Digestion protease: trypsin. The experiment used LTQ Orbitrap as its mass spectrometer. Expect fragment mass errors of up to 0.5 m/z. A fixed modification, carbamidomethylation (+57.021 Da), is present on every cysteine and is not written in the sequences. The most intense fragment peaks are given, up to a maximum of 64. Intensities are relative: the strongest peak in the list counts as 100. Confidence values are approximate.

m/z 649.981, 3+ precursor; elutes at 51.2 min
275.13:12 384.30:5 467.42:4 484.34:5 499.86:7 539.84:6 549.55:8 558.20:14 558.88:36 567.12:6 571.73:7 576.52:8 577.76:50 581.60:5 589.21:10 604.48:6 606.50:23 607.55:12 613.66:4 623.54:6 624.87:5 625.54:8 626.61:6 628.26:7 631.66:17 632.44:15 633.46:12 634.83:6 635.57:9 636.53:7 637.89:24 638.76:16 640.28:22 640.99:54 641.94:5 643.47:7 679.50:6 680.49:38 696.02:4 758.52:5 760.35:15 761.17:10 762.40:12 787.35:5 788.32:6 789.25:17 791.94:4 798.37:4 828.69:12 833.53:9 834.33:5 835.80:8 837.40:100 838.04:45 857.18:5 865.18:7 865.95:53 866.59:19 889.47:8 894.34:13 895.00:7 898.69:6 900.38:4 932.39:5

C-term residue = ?
Lysine (K)

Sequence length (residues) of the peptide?
Number of residues: 19.

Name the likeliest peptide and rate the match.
{"CGGPGCGGLVTVAHSAWQK(+6)": "firm, 99%"}

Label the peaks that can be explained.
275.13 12 b3
384.30 5 n/a
467.42 4 y3
484.34 5 n/a
499.86 7 n/a
539.84 6 n/a
549.55 8 n/a
558.20 14 n/a
558.88 36 n/a
567.12 6 n/a
571.73 7 n/a
576.52 8 n/a
577.76 50 y17+++
581.60 5 n/a
589.21 10 b6
604.48 6 n/a
606.50 23 n/a
607.55 12 n/a
613.66 4 n/a
623.54 6 y11++
624.87 5 n/a
625.54 8 y5
626.61 6 n/a
628.26 7 b7-H2O
631.66 17 n/a
632.44 15 n/a
633.46 12 n/a
634.83 6 n/a
635.57 9 n/a
636.53 7 n/a
637.89 24 n/a
638.76 16 n/a
640.28 22 n/a
640.99 54 n/a
641.94 5 n/a
643.47 7 n/a
679.50 6 n/a
680.49 38 y13++
696.02 4 n/a
758.52 5 n/a
760.35 15 y14++
761.17 10 n/a
762.40 12 y6
787.35 5 n/a
788.32 6 n/a
789.25 17 y15++
791.94 4 n/a
798.37 4 n/a
828.69 12 y16-H2O++
833.53 9 y7
834.33 5 n/a
835.80 8 n/a
837.40 100 y16++
838.04 45 n/a
857.18 5 n/a
865.18 7 n/a
865.95 53 y17++
866.59 19 n/a
889.47 8 n/a
894.34 13 y18++
895.00 7 n/a
898.69 6 n/a
900.38 4 n/a
932.39 5 y8

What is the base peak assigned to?
The peak at m/z 837.40 is y16++: the last 16 residues (PGCGGLVTVAHSAWQK), charge 2+.

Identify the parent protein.
Laminin subunit beta-1 (Lamb1, P02469), residues 1425 to 1443.